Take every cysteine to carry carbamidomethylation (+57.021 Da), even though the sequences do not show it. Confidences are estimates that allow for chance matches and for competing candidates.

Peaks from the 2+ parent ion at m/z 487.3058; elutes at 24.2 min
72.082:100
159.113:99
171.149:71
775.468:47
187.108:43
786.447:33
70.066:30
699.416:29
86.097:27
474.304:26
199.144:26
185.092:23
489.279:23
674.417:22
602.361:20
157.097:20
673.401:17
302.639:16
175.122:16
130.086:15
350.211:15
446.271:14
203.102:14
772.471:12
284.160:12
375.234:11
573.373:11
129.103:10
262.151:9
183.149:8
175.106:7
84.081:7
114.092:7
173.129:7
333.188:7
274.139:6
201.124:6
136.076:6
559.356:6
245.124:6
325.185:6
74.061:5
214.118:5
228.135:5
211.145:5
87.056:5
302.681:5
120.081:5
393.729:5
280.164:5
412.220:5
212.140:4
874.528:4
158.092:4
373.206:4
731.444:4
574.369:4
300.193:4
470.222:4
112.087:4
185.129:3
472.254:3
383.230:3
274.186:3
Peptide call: VVTTVVLSR
Confidence in the match: confident, 99%
Chemical formula: C43H80N12O13 | Calculated mass: 972.5968 Da | Error: +0.3 ppm | Backbone bonds with an ion: 8 of 8 | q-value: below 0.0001 | Source protein: Dolichyl-diphosphooligosaccharide--protein glycosyltransferase subunit 1 (EmuJ_000996800, A0A068YBT8) | Residues: 150-158 | Protein's organism: Echinococcus multilocularis | Order not fixed by the main ion series: none
Peaks accounted for: 72.082 -> imm(V) | 171.149 -> a2 | 775.468 -> y7 | 86.097 -> imm(L/I) | 474.304 -> y4 | 199.144 -> b2 | 674.417 -> y6 | 175.122 -> y1 | 375.234 -> y3 | 573.373 -> y5 | 262.151 -> y2 | 245.124 -> y2-NH3 | 74.061 -> imm(T) | 874.528 -> y8 | 158.092 -> y1-NH3 | 300.193 -> b3 | 112.087 -> imm(R-NH3) | 383.230 -> b4-H2O
Likely interfering peptide: SVSPLNISR, charge 2, m/z 486.78; its peaks: 187.108 -> b2 | 274.139 -> b3 | 489.279 -> y4 | 602.361 -> y5 | 699.416 -> y6 | 786.447 -> y7

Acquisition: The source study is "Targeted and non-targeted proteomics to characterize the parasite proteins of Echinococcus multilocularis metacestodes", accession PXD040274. Species sampled: Echinococcus multilocularis. Conditions of this sample: material: metacestode vesicle tissue; method: nanoLC C18, Q Exactive, data-dependent label-free. The proteins underwent trypsin digestion. Frag. method: HCD.